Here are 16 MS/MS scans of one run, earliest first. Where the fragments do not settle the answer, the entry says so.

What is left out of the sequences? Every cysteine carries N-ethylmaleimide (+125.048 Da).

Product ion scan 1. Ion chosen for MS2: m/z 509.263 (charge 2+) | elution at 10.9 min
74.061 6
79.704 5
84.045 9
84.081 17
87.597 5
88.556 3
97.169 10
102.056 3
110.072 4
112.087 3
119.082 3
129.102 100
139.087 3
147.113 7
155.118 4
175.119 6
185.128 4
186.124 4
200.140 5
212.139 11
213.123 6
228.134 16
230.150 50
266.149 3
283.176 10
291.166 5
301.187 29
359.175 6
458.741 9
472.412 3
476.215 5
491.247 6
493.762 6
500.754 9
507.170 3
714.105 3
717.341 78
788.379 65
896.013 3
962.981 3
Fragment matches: 147.113 [y1 +K], 291.166 [y3 +GS], 491.247 [y5 +AE], 717.341 [y7 +PE], 359.175 [y7^2], 788.379 [y8 +A], 458.741 [y9^2 +K], 230.150 [b2 +TK], 301.187 [b3 +A], 129.102 [y1-H2O], 212.139 [b2-H2O], 213.123 [b2-NH3], 283.176 [b3-H2O], 74.061 [a1], 500.754 [parent-NH3^2], 200.140 [int KA], 84.045 [imm(E-H2O)], 84.081 [imm(K-NH3)], 102.056 [imm(E)]
Likeliest peptide: TKAPEAEGSK
How sure: confident
Bond coverage: 6 of 9 | Source protein: Dual E2 ubiquitin-conjugating enzyme/E3 ubiquitin-protein ligase BIRC6 (Bruce, A0A0B4KG50) | Position in protein: 747-756

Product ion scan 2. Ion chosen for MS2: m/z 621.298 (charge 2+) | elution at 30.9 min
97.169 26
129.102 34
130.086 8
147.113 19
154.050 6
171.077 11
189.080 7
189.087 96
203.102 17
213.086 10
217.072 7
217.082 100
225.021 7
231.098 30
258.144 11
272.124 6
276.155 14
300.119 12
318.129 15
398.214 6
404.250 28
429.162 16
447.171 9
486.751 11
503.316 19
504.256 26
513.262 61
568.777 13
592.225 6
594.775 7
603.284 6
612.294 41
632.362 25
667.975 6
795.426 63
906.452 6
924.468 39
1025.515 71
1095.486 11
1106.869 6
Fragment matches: 147.113 [y1 +K], 276.155 [y2 +E], 404.250 [y3 +K], 503.316 [y4 +V], 632.362 [y5 +E], 795.426 [y6 +Y], 398.214 [y6^2], 924.468 [y7 +E], 1025.515 [y8 +T], 513.262 [y8^2], 217.082 [b2 +SE], 318.129 [b3 +T], 447.171 [b4 +E], 1095.486 [b9], 129.102 [y1-H2O], 130.086 [y1-NH3], 258.144 [y2-H2O], 906.452 [y7-H2O], 504.256 [y8-H2O^2], 568.777 [y9-H2O^2], 300.119 [b3-H2O], 429.162 [b4-H2O], 592.225 [b5-H2O], 189.087 [a2], 612.294 [parent-H2O^2], 203.102 [int ET-CO], 213.086 [int ET-H2O], 231.098 [int ET]
Likeliest peptide: SETEYEVKEK
How sure: confident
Bond coverage: 8 of 9 | Source protein: Isoleucine--tRNA ligase, cytoplasmic (IleRS, Q8MSW0) | Position in protein: 277-286

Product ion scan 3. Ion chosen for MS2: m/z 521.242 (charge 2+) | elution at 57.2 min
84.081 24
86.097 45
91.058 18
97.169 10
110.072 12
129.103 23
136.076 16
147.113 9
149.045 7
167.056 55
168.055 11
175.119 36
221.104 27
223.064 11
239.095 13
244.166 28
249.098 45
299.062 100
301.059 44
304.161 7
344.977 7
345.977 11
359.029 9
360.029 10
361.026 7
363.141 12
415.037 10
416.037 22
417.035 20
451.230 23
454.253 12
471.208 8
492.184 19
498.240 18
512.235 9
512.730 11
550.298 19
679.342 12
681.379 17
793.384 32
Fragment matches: 175.119 [y1 +R], 304.161 [y2 +E], 451.230 [y3 +F], 550.298 [y4 +V], 679.342 [y5 +E], 793.384 [y6 +N], 249.098 [b2 +[-17.0265]-QH], 363.141 [b3 +N], 492.184 [b4 +E], 221.104 [a2], 512.235 [parent-H2O^2], 512.730 [parent-NH3^2], 110.072 [imm(H)]
Likeliest peptide: [-17.0265]-QHNEVFER
How sure: confident
Bond coverage: 6 of 7 | Source protein: Serine/threonine-protein kinase Genghis Khan (gek, Q9W1B0) | Position in protein: 498-505

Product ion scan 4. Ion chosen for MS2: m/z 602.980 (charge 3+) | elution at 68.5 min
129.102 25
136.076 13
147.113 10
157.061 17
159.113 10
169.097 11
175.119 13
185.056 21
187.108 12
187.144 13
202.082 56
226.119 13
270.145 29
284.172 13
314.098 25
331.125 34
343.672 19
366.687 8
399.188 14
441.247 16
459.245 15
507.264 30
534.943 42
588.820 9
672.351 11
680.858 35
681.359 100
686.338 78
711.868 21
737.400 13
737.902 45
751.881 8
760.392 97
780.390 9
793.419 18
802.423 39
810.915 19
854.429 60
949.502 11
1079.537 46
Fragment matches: 175.119 [y1 +R], 686.338 [y5], 343.672 [y5^2], 854.429 [y7 +PA], 1079.537 [y9 +PQ], 711.868 [y12^2 +TNK], 760.392 [y13^2 +P], 507.264 [y13^3], 810.915 [y14^2 +T], 187.108 [b2 +VS], 751.881 [y13-NH3^2], 169.097 [b2-H2O], 270.145 [b3-H2O], 159.113 [a2], 441.247 [int PTNK]
Likeliest peptide: VSTPTNKPQPAPNNWR
How sure: fairly confident
Bond coverage: 7 of 15 | Source protein: 5'-3' exoribonuclease 1 (pcm, Q9XZU2) | Position in protein: 1232-1247

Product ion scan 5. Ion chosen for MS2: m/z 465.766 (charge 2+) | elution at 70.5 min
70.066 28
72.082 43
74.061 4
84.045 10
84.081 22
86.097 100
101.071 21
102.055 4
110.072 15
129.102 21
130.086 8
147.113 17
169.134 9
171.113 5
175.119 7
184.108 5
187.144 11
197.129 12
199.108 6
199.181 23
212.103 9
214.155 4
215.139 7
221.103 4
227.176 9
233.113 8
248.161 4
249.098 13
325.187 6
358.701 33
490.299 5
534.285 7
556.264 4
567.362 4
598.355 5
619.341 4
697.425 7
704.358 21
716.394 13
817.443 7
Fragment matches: 147.113 [y1 +K], 704.358 [y7], 817.443 [y8 +L], 227.176 [b2 +IL], 129.102 [y1-H2O], 130.086 [y1-NH3], 199.181 [a2], 84.045 [imm(Q-NH3)], 84.081 [imm(K-NH3)], 86.097 [imm(L/I)], 101.071 [imm(Q)]
Likeliest peptide: ILGDLQSGK
How sure: fairly confident
Bond coverage: 3 of 8

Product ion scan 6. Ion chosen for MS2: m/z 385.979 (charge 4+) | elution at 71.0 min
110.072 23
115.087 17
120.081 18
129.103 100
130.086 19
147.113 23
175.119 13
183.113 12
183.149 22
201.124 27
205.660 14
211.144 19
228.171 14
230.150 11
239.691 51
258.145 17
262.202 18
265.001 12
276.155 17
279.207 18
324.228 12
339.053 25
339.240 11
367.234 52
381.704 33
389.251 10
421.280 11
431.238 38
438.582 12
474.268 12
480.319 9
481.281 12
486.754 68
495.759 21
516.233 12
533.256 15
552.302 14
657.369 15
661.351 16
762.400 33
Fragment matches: 147.113 [y1 +K], 276.155 [y2 +E], 533.256 [y4 +QE], 661.351 [y5 +K], 762.400 [y6 +T], 381.704 [y6^2], 431.238 [y7^2 +V], 495.759 [y8^2 +E], 552.302 [y9^2 +L], 657.369 [y11^2 +PL], 438.582 [y11^3], 481.281 [y12^3 +K], 228.171 [b2 +VK], 129.103 [y1-H2O], 130.086 [y1-NH3], 258.145 [y2-H2O], 516.233 [y4-NH3], 486.754 [y8-H2O^2], 211.144 [b2-NH3], 421.280 [b4-NH3], 183.113 [int VT-H2O], 201.124 [int VT], 230.150 [int TK], 324.228 [int PLL], 339.240 [int KPL]
Likeliest peptide: VKPLLEVTKQEEK
How sure: confident
Bond coverage: 10 of 12

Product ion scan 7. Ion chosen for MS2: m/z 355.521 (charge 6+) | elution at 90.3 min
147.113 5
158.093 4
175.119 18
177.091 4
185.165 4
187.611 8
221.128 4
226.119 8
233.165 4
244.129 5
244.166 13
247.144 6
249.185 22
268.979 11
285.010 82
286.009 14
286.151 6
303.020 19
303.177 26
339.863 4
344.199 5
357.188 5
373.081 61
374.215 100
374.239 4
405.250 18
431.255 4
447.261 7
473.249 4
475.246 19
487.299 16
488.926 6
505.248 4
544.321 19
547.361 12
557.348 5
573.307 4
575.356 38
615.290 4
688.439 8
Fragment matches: 147.113 [y1 +K], 244.166 [y2 +P], 615.290 [y5 +SM[+15.9949]H], 505.248 [y9^2], 488.926 [y13^3], 473.249 [y9-CH4SO^2]
Likeliest peptide: ATDKTFVDKLVSAHSM[+15.9949]HPK
How sure: fairly confident
Bond coverage: 5 of 18

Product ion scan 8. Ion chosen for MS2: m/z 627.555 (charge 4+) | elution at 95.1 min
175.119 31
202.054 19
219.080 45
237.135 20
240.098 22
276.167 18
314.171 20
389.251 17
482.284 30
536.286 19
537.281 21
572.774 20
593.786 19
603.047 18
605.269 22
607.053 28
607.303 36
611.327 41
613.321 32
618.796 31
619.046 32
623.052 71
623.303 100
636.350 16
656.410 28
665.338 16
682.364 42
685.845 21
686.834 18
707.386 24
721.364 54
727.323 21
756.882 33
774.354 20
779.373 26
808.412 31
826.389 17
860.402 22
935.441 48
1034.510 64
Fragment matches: 175.119 [y1 +R], 482.284 [y4 +HVA], 611.327 [y5 +E], 682.364 [y6 +A], 572.774 [y10^2], 686.834 [y12^2 +DL], 665.338 [y6-NH3], 240.098 [b2-H2O], 860.402 [b7-H2O], 774.354 [b13-H2O^2], 623.052 [parent-H2O^4], 623.303 [parent-NH3^4], 314.171 [int LAE]
Likeliest peptide: EQQNHLQKEDLSDM[+15.9949]LAEHVAR
How sure: fairly confident
Bond coverage: 6 of 20 | Source protein: LD45152p (Sf3b2, Q9VQK7) | Position in protein: 705-725

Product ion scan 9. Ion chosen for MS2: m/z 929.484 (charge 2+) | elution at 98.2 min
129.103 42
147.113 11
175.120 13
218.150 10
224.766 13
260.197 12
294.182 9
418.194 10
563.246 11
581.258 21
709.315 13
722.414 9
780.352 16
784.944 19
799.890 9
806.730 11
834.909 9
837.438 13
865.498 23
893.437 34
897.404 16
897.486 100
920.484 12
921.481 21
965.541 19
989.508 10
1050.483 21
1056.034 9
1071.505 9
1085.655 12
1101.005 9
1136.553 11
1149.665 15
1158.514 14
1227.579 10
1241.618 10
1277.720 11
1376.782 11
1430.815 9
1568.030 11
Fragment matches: 147.113 [y1 +K], 260.197 [y2 +L], 722.414 [y6], 837.438 [y7 +D], 965.541 [y8 +K], 1149.665 [y10 +AI], 1277.720 [y11 +Q], 784.944 [y13^2 +KY], 418.194 [b4], 581.258 [b5 +Y], 709.315 [b6 +Q], 780.352 [b7 +A], 893.437 [b8 +I], 1136.553 [b10 +KD], 799.890 [b14^2], 129.103 [y1-H2O], 1085.655 [y10-CH4SO], 1376.782 [y12-CH4SO], 563.246 [b5-H2O], 897.486 [parent-CH4SO^2], 920.484 [parent-H2O^2]
Likeliest peptide: SSDKYQAIKDTM[+15.9949]TILK
How sure: confident
Bond coverage: 10 of 15 | Source protein: Hepatocyte growth factor-regulated tyrosine kinase substrate (Hrs, Q960X8) | Position in protein: 119-134

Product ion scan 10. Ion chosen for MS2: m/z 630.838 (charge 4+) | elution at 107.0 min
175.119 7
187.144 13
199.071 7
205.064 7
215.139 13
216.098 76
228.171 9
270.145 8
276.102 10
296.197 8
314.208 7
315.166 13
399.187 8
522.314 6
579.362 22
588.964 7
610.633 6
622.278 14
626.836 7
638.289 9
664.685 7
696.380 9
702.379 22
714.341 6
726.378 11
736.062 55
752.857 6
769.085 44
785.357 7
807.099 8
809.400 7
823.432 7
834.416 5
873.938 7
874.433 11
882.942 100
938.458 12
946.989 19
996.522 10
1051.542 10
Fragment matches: 579.362 [y4], 823.432 [y6 +ED], 938.458 [y7 +D], 1051.542 [y8 +L], 726.378 [y12^2], 834.416 [y14^2 +TD], 882.942 [y15^2 +P], 588.964 [y15^3], 946.989 [y16^2 +K], 996.522 [y17^2 +V], 664.685 [y17^3], 702.379 [y18^3 +L], 736.062 [y19^3 +T], 769.085 [y20^3 +V], 807.099 [y21^3 +N], 216.098 [b2 +TN], 315.166 [b3 +V], 873.938 [y15-H2O^2], 874.433 [y15-NH3^2], 199.071 [b2-NH3], 399.187 [b4-NH3], 626.836 [b12-H2O^2], 187.144 [int TL-CO], 215.139 [int TL], 228.171 [int VK], 296.197 [int VTL-H2O], 314.208 [int VTL]
Likeliest peptide: TNVTLVKPTDNSAKLDEDYRLK
How sure: confident
Bond coverage: 13 of 21

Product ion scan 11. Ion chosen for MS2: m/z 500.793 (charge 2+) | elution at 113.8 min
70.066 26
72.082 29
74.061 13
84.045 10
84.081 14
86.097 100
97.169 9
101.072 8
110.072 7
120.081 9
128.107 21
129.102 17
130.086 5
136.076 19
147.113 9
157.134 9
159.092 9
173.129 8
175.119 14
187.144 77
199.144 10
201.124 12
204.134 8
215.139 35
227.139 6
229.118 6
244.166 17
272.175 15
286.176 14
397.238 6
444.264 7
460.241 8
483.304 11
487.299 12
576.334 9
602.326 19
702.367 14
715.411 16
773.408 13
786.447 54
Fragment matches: 175.119 [y1 +R], 487.299 [y4 +VNV], 602.326 [y5 +D], 715.411 [y6 +I], 786.447 [y7 +A], 215.139 [b2 +TL], 286.176 [b3 +A], 74.061 [a1], 187.144 [a2], 201.124 [int ID-CO], 229.118 [int ID], 72.082 [imm(V)], 86.097 [imm(L/I)]
Likeliest peptide: TLAIDVNVR
How sure: confident
Bond coverage: 5 of 8 | Source protein: LDL receptor protein 1, isoform F (LRP1, A0A0B4KFD1) | Position in protein: 676-684

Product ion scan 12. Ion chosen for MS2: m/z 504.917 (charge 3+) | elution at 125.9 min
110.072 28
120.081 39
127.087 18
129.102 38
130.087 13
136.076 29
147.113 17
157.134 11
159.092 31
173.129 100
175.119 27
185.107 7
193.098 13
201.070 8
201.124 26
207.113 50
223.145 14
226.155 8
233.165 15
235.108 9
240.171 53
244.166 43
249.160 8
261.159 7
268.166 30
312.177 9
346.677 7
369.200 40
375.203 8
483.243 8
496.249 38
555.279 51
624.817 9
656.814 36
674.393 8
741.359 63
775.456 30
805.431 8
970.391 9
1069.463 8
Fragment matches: 147.113 [y1 +K], 244.166 [y2 +P], 674.393 [y6], 805.431 [y7 +M], 656.814 [y11^2], 201.124 [b2 +TV], 129.102 [y1-H2O], 130.087 [y1-NH3], 226.155 [y2-H2O], 624.817 [y11-CH4SO^2], 173.129 [a2], 110.072 [imm(H)]
Likeliest peptide: TVAACHMALM[+15.9949]VPK
How sure: leaning
Other possibilities: TVAACHM[+15.9949]ALMVPK (doubtful)
The doubt is over which residue is modified.
Source protein: Kazachoc, isoform G (kcc, A0A0B4LGD3) | Position in protein: 776-788

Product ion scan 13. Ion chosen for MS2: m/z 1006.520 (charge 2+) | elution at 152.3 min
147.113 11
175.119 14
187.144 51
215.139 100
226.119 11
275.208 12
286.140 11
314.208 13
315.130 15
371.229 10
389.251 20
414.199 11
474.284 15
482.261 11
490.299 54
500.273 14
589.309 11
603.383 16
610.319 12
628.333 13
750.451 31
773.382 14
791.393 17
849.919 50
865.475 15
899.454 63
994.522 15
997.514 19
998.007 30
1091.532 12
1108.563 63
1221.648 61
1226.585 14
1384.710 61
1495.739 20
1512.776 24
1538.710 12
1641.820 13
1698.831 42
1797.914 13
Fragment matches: 147.113 [y1 +K], 275.208 [y2 +K], 389.251 [y3 +N], 490.299 [y4 +T], 603.383 [y5 +I], 750.451 [y6 +F], 865.475 [y7 +D], 994.522 [y8 +E], 1108.563 [y9 +N], 1221.648 [y10 +L], 1384.710 [y11 +Y], 1512.776 [y12 +Q], 1641.820 [y13 +E], 1698.831 [y14 +G], 849.919 [y14^2], 1797.914 [y15 +V], 899.454 [y15^2], 215.139 [b2 +TL], 314.208 [b3 +V], 371.229 [b4 +G], 500.273 [b5 +E], 628.333 [b6 +Q], 791.393 [b7 +Y], 1091.532 [y9-NH3], 1495.739 [y12-NH3], 482.261 [b5-H2O], 610.319 [b6-H2O], 773.382 [b7-H2O], 187.144 [a2], 997.514 [parent-H2O^2], 998.007 [parent-NH3^2], 286.140 [int VGE], 315.130 [int GEQ], 414.199 [int VGEQ]
Likeliest peptide: TLVGEQYLNEDFITNKK
How sure: confident
Bond coverage: 15 of 16

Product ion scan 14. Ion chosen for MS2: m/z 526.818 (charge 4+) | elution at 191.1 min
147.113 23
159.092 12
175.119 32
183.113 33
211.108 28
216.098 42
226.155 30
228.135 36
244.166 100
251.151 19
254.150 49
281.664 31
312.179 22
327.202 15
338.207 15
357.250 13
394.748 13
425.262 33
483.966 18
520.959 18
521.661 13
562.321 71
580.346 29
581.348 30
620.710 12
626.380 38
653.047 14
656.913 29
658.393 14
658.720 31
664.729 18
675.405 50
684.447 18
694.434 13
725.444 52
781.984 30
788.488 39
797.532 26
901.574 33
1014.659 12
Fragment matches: 175.119 [y1 +R], 312.179 [y2 +H], 425.262 [y3 +L], 562.321 [y4 +H], 281.664 [y4^2], 675.405 [y5 +L], 338.207 [y5^2], 788.488 [y6 +L], 394.748 [y6^2], 901.574 [y7 +L], 1014.659 [y8 +L], 656.913 [y11^2 +GQL], 725.444 [y12^2 +H], 483.966 [y12^3], 781.984 [y13^2 +L], 521.661 [y13^3], 626.380 [y16^3 +TNV], 228.135 [b2 +LN], 211.108 [b2-NH3], 216.098 [int NT], 251.151 [int LH], 327.202 [int NVL]
Likeliest peptide: LNTNVLHGQLLLLLHLHR
How sure: confident
Bond coverage: 12 of 17 | Source protein: tRNA (32-2'-O)-methyltransferase regulator THADA (THADA, Q9VWB9) | Position in protein: 1282-1299

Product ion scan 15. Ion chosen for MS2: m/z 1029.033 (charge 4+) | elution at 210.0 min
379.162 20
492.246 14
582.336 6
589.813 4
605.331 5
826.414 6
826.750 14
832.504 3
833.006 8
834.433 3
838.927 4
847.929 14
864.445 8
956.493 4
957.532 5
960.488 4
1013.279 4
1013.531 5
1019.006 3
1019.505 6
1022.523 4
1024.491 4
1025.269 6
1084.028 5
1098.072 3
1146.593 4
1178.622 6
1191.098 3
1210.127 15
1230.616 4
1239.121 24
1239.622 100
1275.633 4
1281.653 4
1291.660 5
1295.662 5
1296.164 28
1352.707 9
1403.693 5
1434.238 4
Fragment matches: 582.336 [y5], 960.488 [y17^2], 1210.127 [y22^2], 1291.660 [y23^2 +Y], 1146.593 [b10], 1275.633 [b11 +E], 1403.693 [b12 +Q], 847.929 [b14^2 +KY], 1022.523 [y19-H2O^2], 838.927 [b14-H2O^2]
Likeliest peptide: RGQVNSLYLDEQKYPLFAAPLSALELNM[+15.9949]TDHPNVPR
How sure: fairly confident
Bond coverage: 7 of 35

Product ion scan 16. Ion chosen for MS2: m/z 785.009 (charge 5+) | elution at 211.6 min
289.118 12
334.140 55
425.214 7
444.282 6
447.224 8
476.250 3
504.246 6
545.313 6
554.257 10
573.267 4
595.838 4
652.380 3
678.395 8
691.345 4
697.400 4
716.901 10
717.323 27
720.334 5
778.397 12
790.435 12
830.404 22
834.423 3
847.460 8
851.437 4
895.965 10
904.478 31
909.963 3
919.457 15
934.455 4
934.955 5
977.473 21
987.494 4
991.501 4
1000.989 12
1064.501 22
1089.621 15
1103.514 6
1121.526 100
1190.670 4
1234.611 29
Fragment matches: 444.282 [y4], 678.395 [y6 +PH], 1089.621 [y9 +PWK], 545.313 [y9^2], 1190.670 [y10 +T], 595.838 [y10^2], 652.380 [y11^2 +L], 716.901 [y12^2 +E], 790.435 [y13^2 +F], 847.460 [y14^2 +N], 904.478 [y15^2 +N], 919.457 [b17^2], 1000.989 [b18^2 +Y], 895.965 [y15-NH3^2], 504.246 [int NFEL]
Likeliest peptide: VGIDEAFNLQSLHLEGNYINNFELTPWKPHPSLK
How sure: fairly confident
Bond coverage: 11 of 33

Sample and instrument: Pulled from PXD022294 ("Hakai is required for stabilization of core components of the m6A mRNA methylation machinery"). The sample is from Drosophila melanogaster. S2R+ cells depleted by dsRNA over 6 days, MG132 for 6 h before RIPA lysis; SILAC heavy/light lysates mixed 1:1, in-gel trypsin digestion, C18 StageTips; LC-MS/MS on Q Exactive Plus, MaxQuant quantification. Sample details: strain: S2R+; material: cells; genotype: control knockdown (lacZ dsRNA). Enzymatic digestion was performed using trypsin. Spectra from Q Exactive Plus, fragmentation method HCD.